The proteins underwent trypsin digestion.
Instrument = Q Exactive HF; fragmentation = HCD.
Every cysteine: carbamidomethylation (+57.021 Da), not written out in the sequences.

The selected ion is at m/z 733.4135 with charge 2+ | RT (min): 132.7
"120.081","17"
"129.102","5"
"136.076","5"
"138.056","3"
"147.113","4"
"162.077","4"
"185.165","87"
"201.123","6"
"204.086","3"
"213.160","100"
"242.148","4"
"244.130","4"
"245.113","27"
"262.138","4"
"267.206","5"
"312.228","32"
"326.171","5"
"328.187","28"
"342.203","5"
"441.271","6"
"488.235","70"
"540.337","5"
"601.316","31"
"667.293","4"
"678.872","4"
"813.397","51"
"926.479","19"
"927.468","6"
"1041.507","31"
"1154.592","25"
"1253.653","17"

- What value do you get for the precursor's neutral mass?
  1464.812 Da, the result of (m/z minus 1.00728) times 2.

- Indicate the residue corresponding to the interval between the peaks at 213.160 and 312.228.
  The spacing comes out at 99.068. That corresponds to valine (V), residue mass 99.068.

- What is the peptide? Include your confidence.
  LVVLDLPDLPEDK
ID confidence: almost certain
Not ruled out: n/a

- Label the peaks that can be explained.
  129.102 y1-H2O; 147.113 y1; 185.165 a2; 213.160 b2; 244.130 y2-H2O; 245.113 y2-NH3; 262.138 y2; 312.228 b3; 326.171 int(DLP); 328.187 int(VLD); 342.203 int(LDL); 441.271 int(VLDL); 488.235 y4; 540.337 b5; 601.316 y5; 667.293 int(PDLPED); 813.397 y7; 926.479 y8; 1041.507 y9; 1154.592 y10; 1253.653 y11